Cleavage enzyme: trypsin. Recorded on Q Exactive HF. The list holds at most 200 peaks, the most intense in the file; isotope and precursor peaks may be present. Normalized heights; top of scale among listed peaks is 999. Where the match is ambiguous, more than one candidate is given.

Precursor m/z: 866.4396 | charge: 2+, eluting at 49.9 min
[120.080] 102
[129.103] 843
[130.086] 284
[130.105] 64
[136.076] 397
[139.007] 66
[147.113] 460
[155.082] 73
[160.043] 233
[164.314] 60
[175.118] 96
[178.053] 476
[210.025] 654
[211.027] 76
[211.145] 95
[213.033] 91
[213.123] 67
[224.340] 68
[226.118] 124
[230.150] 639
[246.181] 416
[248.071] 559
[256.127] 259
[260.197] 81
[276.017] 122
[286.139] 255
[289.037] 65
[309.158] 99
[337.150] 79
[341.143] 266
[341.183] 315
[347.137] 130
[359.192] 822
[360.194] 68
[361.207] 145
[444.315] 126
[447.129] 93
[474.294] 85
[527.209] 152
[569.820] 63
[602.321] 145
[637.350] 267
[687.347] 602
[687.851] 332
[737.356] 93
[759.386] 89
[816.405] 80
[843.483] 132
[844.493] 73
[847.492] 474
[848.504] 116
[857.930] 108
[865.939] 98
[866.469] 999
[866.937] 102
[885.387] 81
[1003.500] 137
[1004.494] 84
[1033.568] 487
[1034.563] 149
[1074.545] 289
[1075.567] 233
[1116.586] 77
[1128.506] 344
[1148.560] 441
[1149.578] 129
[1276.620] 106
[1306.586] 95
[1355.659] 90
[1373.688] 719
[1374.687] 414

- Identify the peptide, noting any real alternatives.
  TKEPGAN(+0.98)GEPLYLDVK
Estimated confidence: 95%

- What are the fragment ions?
  147.11  y1
246.18  y2
361.21  y3
474.29  y4
637.35  y5
847.49  y7
1033.57  y9
1148.56  y10
1276.62  y12
1373.69  y13
687.35  y13++
230.15  b2
359.19  b3
885.39  b9
129.10  y1-H2O
130.09  y1-NH3
1355.66  y13-H2O
213.12  b2-NH3
341.18  b3-H2O
857.93  precursor-NH3++
155.08  internal PG
211.15  internal PL
226.12  internal PGA
341.14  internal PGAN(+0.98)
527.21  internal PGAN(+0.98)GE
602.32  internal PLYLD
136.08  immonium Y
130.11  y1-H2O isotope
360.19  b3 isotope
687.85  y13++ isotope
1034.56  y9 isotope
1374.69  y13 isotope

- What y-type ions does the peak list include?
  y1, y2, y3, y4, y5, y7, y9, y10, y12 and y13.